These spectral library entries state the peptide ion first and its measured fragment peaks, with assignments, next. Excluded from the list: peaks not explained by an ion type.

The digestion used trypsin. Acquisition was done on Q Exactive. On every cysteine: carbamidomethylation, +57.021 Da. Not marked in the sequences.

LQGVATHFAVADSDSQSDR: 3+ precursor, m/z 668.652
101.071 17 imm Q
110.071 95 imm H
120.081 37 imm F
129.102 39 int GV-CO
157.097 13 int GV
175.118 65 y1
225.123 32 b2-NH3
228.134 13 int GVA
239.115 6 int TH
242.149 58 b2
257.139 9 int HF-CO
285.132 21 int HF
299.170 18 b3
310.150 13 int ATH
377.177 9 y3
386.180 11 int THF
457.217 17 int ATHF
505.233 7 y4
592.268 92 y5
707.298 26 y6
794.323 62 y7
795.352 24 y15-NH3 2+
881.903 8 y17 2+
909.353 51 y8
925.475 7 b9
980.391 100 y9
1079.453 67 y10
1150.490 99 y11
1297.558 80 y12
1434.608 8 y13
1873.819 16 y18-NH3
Conf.: very high, 99%

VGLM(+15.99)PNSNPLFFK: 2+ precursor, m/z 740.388
120.081 70 imm F
129.102 40 a2
130.086 17 y1-NH3
143.118 10 int GL-CO
147.113 34 y1
157.098 15 b2
171.113 25 int GL
183.150 7 int PL-CO
211.144 18 int PL
212.103 5 int PN
261.126 6 int LM(+15.99)
270.182 100 b3
294.181 35 y2
318.149 18 int GLM(+15.99)
353.219 8 b4-CH4SO
358.212 16 int PLF
413.179 13 int PNSN
417.215 15 b4
441.250 31 y3
651.390 64 y5
765.424 5 y6
852.459 14 y7
1063.563 36 y9
1146.593 12 y10-CH4SO
Conf.: very high, 99%

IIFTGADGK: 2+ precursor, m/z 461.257
120.081 70 imm F
129.066 3 int GA
129.102 42 y1-H2O
130.086 12 y1-NH3
147.113 23 y1
159.077 8 int TG
186.124 5 y2-H2O
199.181 100 a2
204.135 49 y2
221.128 21 int FT-CO
227.176 17 b2
231.112 3 int FT-H2O
244.092 4 int GAD
249.124 13 int FT
288.134 11 int FTG-H2O
301.149 6 y3-H2O
306.145 6 int FTG
319.161 26 y3
345.141 10 int TGAD
372.188 3 y4-H2O
390.199 13 y4
429.206 3 y5-H2O
447.220 35 y5
548.268 32 y6
695.338 58 y7
Conf.: very high, 99%

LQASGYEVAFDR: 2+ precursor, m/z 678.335
101.071 3 imm Q
120.081 2 imm F
136.076 14 imm Y
158.093 2 y1-NH3
171.113 1 int VA
175.119 35 y1
193.097 2 int GY-CO
200.103 2 int QA
214.155 4 a2
221.092 2 int GY
225.123 18 b2-NH3
242.150 42 b2
265.118 1 int YE-CO
273.120 6 y2-NH3
290.115 1 int SGY-H2O
290.146 2 y2
293.113 2 int YE
308.124 2 int SGY
313.186 8 b3
350.135 4 int GYE
420.186 2 y3-NH3
437.167 3 int SGYE
437.216 5 y3
508.255 12 y4
607.322 18 y5
736.365 16 y6
899.419 9 y7
956.446 27 y8
1043.479 55 y9
1096.492 3 y10-H2O
1114.518 100 y10
1224.557 10 y11-H2O
Conf.: very high, 99%